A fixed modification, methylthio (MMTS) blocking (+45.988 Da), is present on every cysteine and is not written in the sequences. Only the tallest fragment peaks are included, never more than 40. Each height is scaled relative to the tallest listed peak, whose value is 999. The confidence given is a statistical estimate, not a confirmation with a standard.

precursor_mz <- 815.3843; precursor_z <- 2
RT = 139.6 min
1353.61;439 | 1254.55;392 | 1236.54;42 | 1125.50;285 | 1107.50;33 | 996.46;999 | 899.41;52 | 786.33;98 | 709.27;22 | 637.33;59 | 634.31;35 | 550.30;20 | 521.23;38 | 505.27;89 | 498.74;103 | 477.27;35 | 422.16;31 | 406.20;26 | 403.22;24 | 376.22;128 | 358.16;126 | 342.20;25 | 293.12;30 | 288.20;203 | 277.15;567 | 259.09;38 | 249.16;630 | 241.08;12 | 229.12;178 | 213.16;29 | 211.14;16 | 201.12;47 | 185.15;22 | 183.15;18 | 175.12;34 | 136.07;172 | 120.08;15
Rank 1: YIVEEPLCSFDLR
Est. probability: 99%
Alternatives: nothing close
Mods: only the fixed ones; Molecular formula: C73H112N16O22S2; Calculated monoisotopic mass: 1628.7579 Da; Mass error: -2.3 ppm; Bonds covered: 10 of 12; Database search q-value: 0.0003; Protein: FAS1 domain-containing protein (HPBE_LOCUS697, A0A183F3F4); Protein positions: 628-640; Species: Heligmosomoides polygyrus; Precursor neutral mass: 1628.754 Da
Fragment annotation:
mz,ion
996.46,y8
249.16,a2
277.15,b2
1353.61,y11
1254.55,y10
1125.50,y9
288.20,y2
229.12,internal-VE
136.07,imm. Y
376.22,b3
358.16,internal-VEE
498.74,y8^2
786.33,y6
505.27,b4
637.33,y5
899.41,y7
201.12,internal-VE-28
1236.54,y10-18
259.09,internal-EE
477.27,a4
634.31,b5
175.12,y1
1107.50,y9-18
213.16,internal-IV
342.20,internal-IVE
709.27,internal-PLCSFD
550.30,y4
183.15,internal-PL-28
211.14,internal-PL
120.08,imm. F

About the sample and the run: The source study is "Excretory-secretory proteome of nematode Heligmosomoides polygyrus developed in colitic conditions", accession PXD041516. The origin of the sample is Heligmosomoides polygyrus bakeri. Experimental condition: material: excretory-secretory products; time: L4 stage (6 days post infection). The digesting enzyme was trypsin. Data acquired on LTQ Orbitrap Elite.